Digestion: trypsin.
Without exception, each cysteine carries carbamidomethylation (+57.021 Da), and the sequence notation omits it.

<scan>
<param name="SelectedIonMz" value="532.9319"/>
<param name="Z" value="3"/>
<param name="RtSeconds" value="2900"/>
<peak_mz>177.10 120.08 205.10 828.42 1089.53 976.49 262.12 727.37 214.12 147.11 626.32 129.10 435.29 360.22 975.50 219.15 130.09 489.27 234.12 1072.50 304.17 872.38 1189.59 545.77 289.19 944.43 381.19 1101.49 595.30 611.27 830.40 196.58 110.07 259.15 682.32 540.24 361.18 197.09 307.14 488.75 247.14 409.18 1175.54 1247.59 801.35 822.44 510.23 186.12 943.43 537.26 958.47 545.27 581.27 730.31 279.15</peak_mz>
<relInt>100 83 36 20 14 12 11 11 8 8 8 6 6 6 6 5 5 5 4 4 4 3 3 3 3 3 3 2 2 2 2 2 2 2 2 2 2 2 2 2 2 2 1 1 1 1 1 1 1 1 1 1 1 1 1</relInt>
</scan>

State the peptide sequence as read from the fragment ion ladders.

The precursor sits at m/z 532.9319 with charge 3+, so the neutral mass is 1595.774 Da.

y ions: C-terminus first, starting mass water plus a proton (19.018):
y1 147.11: +128.09 = K
y3 289.19: +142.08 = a mass that would fit A + A
y4 360.22: +71.03 = A
y5 489.27: +129.05 = E
y6 626.32: +137.05 = H
y7 727.37: +101.05 = T
y8 828.42: +101.05 = T
y9 975.50: +147.08 = F
y10 1089.53: +114.03 = N
The whole peptide (MH+) lies 507.25 above the last y ion, matching residues left unassigned

b series (read from the N-terminus; start 1.007, a proton):
b2 205.10: +204.09 = a gap consistent with F + G
b3 262.12: +57.02 = G
b4 409.18: +147.06 = F

b 409.18 plus y 1089.53 differs from the neutral mass plus two protons by 99.08 = V

That gives <204.09>GFVNFTTHEA<142.08>K; these steps do not settle the rest.

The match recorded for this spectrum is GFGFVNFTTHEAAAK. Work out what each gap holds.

- GF: calculated 204.090, observed 204.09
- AA: calculated 142.074, observed 142.08
The peptide's calculated mass is 1595.773 Da.

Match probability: 0.99
Annotation: 177.10 [a2] | 120.08 [Imm-F] | 205.10 [b2] | 828.42 [y8] | 1089.53 [y10] | 262.12 [b3] | 727.37 [y7] | 214.12 [int. VN] | 147.11 [y1] | 626.32 [y6] | 129.10 [y1-H2O] | 360.22 [y4] | 975.50 [y9] | 219.15 [int. FV-CO] | 130.09 [y1-NH3] | 489.27 [y5] | 234.12 [a3] | 1072.50 [y10-NH3] | 304.17 [int. GFV] | 289.19 [y3] | 381.19 [a4] | 110.07 [Imm-H] | 361.18 [int. FVN] | 247.14 [int. FV] | 409.18 [b4] | 186.12 [int. VN-CO] | 958.47 [y9-NH3] | 545.27 [y10^2]